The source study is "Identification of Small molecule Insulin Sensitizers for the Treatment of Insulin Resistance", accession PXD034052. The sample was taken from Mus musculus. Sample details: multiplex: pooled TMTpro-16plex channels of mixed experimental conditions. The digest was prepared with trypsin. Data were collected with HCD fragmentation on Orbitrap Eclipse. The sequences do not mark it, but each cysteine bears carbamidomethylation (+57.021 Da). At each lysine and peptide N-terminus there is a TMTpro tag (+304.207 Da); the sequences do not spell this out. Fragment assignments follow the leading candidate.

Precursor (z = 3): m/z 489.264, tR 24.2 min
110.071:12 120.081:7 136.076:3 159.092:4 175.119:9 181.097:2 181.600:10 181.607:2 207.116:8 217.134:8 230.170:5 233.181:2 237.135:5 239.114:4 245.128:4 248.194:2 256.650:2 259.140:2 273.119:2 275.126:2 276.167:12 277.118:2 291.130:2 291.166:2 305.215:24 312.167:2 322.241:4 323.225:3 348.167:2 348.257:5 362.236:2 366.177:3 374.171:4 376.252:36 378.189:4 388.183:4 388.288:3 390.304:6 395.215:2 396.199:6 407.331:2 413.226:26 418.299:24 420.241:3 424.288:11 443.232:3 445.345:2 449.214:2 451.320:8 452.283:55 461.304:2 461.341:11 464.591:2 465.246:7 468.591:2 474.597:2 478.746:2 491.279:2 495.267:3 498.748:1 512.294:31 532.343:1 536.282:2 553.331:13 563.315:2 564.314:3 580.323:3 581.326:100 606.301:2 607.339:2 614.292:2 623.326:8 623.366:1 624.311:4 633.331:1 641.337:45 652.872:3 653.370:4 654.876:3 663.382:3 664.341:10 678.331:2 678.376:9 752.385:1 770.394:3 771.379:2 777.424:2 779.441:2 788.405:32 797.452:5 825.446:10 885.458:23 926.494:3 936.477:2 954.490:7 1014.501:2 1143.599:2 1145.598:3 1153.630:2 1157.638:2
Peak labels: {"y(1)": 175.119, "y(2)": 276.167, "y(3)": 413.226, "y(3)++": 207.116, "y(4)": 512.294, "y(4)++": 256.650, "y(5)": 641.337, "y(6)": 788.405, "y(7)": 885.458, "y(7)++": 443.232, "y(8)": 1014.501, "b(1)": 452.283, "b(2)": 581.326, "b(3)": 678.376, "b(4)": 825.446, "b(5)": 954.490, "y(2)-NH3": 259.140, "y(3)-H2O": 395.215, "y(3)-NH3": 396.199, "y(4)-NH3": 495.267, "y(5)-H2O": 623.326, "y(5)-NH3": 624.311, "y(5)-H2O++": 312.167, "y(6)-H2O": 770.394, "y(6)-NH3": 771.379, "y(8)-H2O++": 498.748, "b(2)-H2O": 563.315, "b(5)-H2O": 936.477, "a(1)": 424.288, "a(2)": 553.331, "a(4)": 797.452, "a(5)": 926.494, "int PF-CO": 217.134, "int VH": 237.135, "int HT": 239.114, "int PF": 245.128, "int FE": 277.118, "int EVH-H2O": 348.167, "int EVH": 366.177, "int EPF": 374.171, "imm H": 110.071, "imm F": 120.081, "intact tag": 305.215}
Assignment: FEPFEVHTR
Assignment confidence: secure, 99%
PTMs: only the fixed ones; Chemical formula: C62[13C]7H101N15[15N]2O18; Cleavages seen: 8 of 8; Source protein: Protein THEM6 (Them6, Q80ZW2); Residues: 114-122; Organism: Mus musculus; Measured neutral mass: 1464.770 Da; Termini: one end was not made by the enzyme; Order taken from the database: none